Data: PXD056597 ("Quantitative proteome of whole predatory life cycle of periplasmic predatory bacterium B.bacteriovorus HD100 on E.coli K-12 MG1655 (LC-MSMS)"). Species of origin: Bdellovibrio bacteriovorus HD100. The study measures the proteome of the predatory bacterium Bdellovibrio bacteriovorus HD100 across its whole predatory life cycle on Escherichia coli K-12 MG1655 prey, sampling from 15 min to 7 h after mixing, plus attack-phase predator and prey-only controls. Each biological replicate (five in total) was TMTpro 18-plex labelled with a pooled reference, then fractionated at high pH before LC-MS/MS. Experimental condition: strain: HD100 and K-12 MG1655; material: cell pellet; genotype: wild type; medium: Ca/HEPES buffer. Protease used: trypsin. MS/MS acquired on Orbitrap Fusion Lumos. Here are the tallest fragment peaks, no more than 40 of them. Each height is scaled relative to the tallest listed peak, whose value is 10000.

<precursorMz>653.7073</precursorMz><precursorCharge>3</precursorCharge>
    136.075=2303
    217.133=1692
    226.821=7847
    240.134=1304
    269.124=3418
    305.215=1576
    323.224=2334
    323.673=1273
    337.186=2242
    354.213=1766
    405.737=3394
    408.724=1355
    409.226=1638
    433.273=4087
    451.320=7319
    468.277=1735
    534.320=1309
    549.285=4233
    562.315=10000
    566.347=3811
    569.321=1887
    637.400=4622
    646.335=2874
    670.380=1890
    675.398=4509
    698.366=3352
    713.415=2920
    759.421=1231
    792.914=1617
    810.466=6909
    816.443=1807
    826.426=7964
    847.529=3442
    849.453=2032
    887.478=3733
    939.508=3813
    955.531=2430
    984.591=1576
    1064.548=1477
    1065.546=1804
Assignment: [TMTpro]-YTEQLPLPFDK[TMTpro]
Estimated probability: 99%
Close rivals: none
Mods: a TMTpro tag on the N-terminus and a TMTpro tag on K11
Elemental formula: C80[13C]14H145N15[15N]4O25
Monoisotopic mass: 1958.1010 Da
Precursor error: -0.5 ppm
Intensity explained: 37%
Backbone bonds with an ion: 9 of 10
From protein: D-alanyl-D-alanine carboxypeptidase (Bd3459, Q6MHT0)
Taxon: Bdellovibrio bacteriovorus
Neutral mass: 1958.100 Da
Order not shown by the fragments: P6-L7
Fragment ions: imm. Y at 136.075, intact tag at 305.215, y_4²⁺ at 405.737, y_1 at 451.320, b_1 at 468.277, y_2 at 566.347, b_2 at 569.321, b_3 at 698.366, y_3 at 713.415, y_4 at 810.466, b_4 at 826.426, b_5 at 939.508